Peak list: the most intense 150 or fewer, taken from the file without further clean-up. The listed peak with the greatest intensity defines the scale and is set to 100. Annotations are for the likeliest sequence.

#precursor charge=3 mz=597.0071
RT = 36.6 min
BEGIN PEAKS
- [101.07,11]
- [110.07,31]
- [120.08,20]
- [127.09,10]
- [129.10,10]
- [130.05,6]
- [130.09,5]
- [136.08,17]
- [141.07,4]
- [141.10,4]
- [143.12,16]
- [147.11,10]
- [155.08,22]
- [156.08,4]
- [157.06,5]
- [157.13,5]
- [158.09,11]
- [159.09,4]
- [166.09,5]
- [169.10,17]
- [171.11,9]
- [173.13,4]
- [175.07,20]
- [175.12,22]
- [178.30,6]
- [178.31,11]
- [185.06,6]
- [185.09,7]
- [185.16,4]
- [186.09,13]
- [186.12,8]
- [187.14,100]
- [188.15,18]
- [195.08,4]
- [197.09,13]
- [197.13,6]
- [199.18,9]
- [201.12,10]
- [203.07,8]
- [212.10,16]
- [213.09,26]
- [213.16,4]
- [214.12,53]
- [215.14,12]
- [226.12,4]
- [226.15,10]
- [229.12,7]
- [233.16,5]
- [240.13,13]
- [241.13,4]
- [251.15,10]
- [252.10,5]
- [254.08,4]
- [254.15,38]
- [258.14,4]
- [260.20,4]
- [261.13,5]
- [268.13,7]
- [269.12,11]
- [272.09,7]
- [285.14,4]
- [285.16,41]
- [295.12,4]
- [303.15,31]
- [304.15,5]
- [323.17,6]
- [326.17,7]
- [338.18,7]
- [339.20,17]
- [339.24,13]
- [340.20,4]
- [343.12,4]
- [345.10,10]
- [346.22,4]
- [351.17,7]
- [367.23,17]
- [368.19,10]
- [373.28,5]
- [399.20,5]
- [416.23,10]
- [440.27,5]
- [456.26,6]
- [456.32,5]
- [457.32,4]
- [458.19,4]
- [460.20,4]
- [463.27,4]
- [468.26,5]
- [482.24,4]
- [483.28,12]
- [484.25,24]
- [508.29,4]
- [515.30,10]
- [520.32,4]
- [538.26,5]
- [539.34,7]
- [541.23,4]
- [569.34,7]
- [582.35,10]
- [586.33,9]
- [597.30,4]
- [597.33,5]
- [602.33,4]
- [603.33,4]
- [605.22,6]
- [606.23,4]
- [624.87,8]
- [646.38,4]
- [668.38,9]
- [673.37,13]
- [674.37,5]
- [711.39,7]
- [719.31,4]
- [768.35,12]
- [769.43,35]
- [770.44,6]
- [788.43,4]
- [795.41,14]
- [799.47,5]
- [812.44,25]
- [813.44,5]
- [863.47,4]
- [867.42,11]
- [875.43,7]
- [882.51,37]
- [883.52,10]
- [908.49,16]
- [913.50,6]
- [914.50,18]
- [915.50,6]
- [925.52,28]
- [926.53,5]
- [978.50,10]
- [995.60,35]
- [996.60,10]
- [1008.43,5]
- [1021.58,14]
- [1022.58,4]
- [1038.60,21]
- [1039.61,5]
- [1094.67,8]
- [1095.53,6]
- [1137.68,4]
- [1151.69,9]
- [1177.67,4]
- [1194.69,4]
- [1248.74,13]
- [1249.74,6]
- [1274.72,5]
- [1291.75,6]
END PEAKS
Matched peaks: none
Proposed sequence: no reliable match

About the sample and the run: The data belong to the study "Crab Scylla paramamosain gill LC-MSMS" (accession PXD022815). The sample derives from Scylla paramamosain. The digesting enzyme was trypsin. Spectra were recorded on Orbitrap Fusion Lumos using HCD fragmentation.